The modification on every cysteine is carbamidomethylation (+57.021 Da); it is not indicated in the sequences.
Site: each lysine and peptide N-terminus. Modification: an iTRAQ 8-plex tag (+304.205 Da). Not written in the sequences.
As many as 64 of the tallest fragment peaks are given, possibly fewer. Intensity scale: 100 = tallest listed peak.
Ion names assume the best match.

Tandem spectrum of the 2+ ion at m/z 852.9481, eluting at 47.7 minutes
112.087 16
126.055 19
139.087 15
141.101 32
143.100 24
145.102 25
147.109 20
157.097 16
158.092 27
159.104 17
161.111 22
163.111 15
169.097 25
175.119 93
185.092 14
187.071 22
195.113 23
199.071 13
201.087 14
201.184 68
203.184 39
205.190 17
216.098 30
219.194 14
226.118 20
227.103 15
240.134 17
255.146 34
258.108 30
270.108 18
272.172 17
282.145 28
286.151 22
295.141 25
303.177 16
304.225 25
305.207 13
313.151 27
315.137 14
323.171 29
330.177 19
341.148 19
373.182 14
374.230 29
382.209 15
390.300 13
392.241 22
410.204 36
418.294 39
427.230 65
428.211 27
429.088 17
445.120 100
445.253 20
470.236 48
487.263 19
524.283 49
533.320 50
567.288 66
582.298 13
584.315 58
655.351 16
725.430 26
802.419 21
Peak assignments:
y1	175.119
y5-NH3	567.288
y5	584.315
b2	533.320
y4-NH3	470.236
b1	418.294
internal-PPSQ	410.204
internal-GEA	258.108
internal-PPS	282.145
y1-NH3	158.092
internal-PSQ	313.151
internal-PSQ-H2O	295.141
y2-NH3	286.151
b5-CH4SO	802.419
y4	487.263
y6	655.351
y2	303.177
immonium R-NH3	112.087
y3-NH3	373.182
a1	390.300
intact tag	305.207
Peptide candidates:
1) LDM[Oxidation]GEALAPPSQR, probability 99%
Error: -0.2 ppm
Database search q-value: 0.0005
From protein: Proline-, glutamic acid- and leucine-rich protein 1 (Pelp1, Q56B11)
Protein positions: 500-512
Neutral mass: 1703.882 Da

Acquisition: In terms of species, the sample is from Rattus rattus. Conditions of this sample: material: INS-1E insulinoma cells; strain: INS-1E. Cleavage enzyme: trypsin. Tandem mass spectra were obtained on LTQ Orbitrap Velos by means of HCD fragmentation.